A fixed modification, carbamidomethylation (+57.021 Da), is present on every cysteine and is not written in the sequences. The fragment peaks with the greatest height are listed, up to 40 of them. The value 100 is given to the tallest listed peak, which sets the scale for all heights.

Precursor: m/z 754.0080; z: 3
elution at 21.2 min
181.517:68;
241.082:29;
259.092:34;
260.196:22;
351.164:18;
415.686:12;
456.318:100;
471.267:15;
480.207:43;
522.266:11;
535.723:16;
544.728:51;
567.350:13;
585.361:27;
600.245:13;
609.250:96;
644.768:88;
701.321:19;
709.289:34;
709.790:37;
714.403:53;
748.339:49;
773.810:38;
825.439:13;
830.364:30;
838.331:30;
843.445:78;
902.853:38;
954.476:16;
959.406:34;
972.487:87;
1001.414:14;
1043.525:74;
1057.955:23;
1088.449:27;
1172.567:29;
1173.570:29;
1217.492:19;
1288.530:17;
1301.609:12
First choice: RKADDDEEEEAEEEEPVIK (prob. 99%)
Modified residues: none
Molecular formula: C92H146N24O42
Calculated mass: 2259.0026 Da
Mass error: -0.2 ppm
Backbone bonds with an ion: 12 of 18
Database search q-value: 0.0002
Species: Chlamydomonas reinhardtii
Neutral mass: 2259.002 Da
Ions assigned: y_4 at 456.32; b_10^2+ at 609.25; b_11^2+ at 644.77; y_8 at 972.49; y_7 at 843.45; y_9 at 1043.53; y_6 at 714.40; b_9^2+ at 544.73; parent-NH3^3+ at 748.34; b_8^2+ at 480.21; b_15^2+ at 902.85; b_13^2+ at 773.81; b_12^2+ isotope at 709.79; internal EE at 259.09; b_8 at 959.41; b_12^2+ at 709.29; b_14^2+ at 838.33; b_7 at 830.36; y_10 isotope at 1173.57; y_10 at 1172.57; internal EE-H2O at 241.08; b_9 at 1088.45; y_5 at 585.36; y_2 at 260.20; b_6 at 701.32; b_10 at 1217.49; b_6^2+ at 351.16; b_11 at 1288.53; y_8-H2O at 954.48; b_9-H2O^2+ at 535.72; b_4 at 471.27; b_10-H2O^2+ at 600.25; y_5-H2O at 567.35; y_7-H2O at 825.44; b_7^2+ at 415.69; y_11 at 1301.61; y_9^2+ at 522.27

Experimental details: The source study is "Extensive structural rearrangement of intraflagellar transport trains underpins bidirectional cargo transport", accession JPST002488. Sample from Chlamydomonas reinhardtii. The study determines the structure of retrograde intraflagellar transport trains in Chlamydomonas cilia using cryo-electron tomography and in situ cross-linking mass spectrometry. Cilia from a temperature-sensitive dynein-2 mutant, shifted to the restrictive temperature to enrich retrograde trains, were cross-linked with DSSO during deciliation. Size-exclusion fractions of the digest were analysed by LC-MS in two independent preparations. Conditions of this sample: strain: CC-4422 (dhc1b-3, mt+); genotype: dhc1b-3 temperature-sensitive dynein-2 heavy chain mutant; material: cilia; treatment: 34 °C for 10 hours, in situ DSSO cross-linking; medium: Tris-acetate-phosphate (TAP); extract: DSSO cross-linked peptides, size exclusion chromatography fraction; fraction: SEC C4. enzyme=trypsin. The experiment used Orbitrap Eclipse as its mass spectrometer.